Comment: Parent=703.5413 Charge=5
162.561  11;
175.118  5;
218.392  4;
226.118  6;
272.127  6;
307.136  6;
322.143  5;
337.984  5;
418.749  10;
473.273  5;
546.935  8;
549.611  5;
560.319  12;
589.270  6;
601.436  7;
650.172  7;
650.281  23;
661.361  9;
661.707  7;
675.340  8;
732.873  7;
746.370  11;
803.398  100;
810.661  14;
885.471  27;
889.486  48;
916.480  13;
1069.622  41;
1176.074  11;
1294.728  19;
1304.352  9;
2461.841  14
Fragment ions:
y1 175.118
y6 675.340
y7 746.370
y8 803.398
b17++ 885.471
y9 916.480
b10 1069.622
b13-H2O 1294.728
Possible identities:
- KHGHLNIVGLVGSIDNDFC[Carbamidomethyl]GTDM[Oxidation]TIGADSALNR, 90%
Elemental formula: C147H237N45O51S2
Theoretical neutral mass: 3512.6777 Da
Mass error: -2.1 ppm
Intensity explained: 48%
Backbone bonds with an ion: 7 of 32
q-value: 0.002
Protein match: ATP-dependent 6-phosphofructokinase (pfkla, A0A6P6KLK7)
Position in protein: 152-184
Neutral mass: 3512.670 Da

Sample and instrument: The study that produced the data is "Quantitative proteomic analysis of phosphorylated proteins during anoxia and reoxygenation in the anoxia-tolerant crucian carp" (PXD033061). The sample analysed here came from Carassius carassius. Sample conditions: material: brain; extract: phosphopeptides (TiO2 enrichment). Digestion was done with trypsin. MS instrument: Q Exactive.